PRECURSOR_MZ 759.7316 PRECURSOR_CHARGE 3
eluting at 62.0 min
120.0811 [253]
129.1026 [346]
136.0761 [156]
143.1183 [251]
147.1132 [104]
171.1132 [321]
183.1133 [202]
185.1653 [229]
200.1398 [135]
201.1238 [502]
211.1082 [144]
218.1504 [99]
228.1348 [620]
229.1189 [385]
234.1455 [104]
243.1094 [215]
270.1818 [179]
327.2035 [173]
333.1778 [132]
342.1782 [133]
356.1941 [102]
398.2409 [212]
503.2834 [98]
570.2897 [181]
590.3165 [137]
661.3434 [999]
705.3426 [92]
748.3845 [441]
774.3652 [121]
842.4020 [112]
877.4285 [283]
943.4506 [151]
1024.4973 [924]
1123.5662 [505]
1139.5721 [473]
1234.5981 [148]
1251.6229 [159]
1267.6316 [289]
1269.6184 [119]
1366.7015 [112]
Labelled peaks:
171.11 → y2-H2O
201.12 → a2
211.11 → b2-H2O
228.13 → int. VGA
229.12 → b2
327.20 → int. VIN
342.18 → int. NQV
356.19 → int. INQ
570.29 → y11^2+
705.34 → y7
842.40 → y8
943.45 → y9
1139.57 → y11
1267.63 → y13
1366.70 → y14
Plausible peptides:
1. EVINQVVEVGAPVTHKGDESGL (confidence 0.90)
Modifications: none
Explained intensity: 37%
Neutral mass: 2276.173 Da
Stretches of unproven order: E1-V2, I3-E8, G10-A11, P12-V13, K16-L22

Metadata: The protease used was trypsin. Run on Orbitrap Fusion Lumos, fragmented with HCD.